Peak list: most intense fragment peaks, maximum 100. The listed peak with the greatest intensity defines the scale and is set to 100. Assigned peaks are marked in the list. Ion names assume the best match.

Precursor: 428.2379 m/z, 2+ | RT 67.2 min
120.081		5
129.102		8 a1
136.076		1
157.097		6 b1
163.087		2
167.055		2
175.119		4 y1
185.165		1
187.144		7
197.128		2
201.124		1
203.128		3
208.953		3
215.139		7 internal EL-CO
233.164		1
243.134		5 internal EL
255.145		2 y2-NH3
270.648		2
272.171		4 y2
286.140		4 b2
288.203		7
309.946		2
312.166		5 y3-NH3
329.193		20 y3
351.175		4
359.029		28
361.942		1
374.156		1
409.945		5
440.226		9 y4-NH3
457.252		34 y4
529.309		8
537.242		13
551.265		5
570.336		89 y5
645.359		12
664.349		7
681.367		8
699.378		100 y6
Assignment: (carb)-LELQGPR - strong
Formula: C36H62N12O12
Calculated mass: 854.4610 Da
Error: +0.3 ppm
Intensity explained: 69%
Precursor neutral mass: 854.461 Da
Stretches of unproven order: none

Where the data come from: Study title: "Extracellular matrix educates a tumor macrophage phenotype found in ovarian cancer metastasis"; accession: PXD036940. Material from Homo sapiens was analysed. Cleaved with trypsin. Recorded on Q Exactive.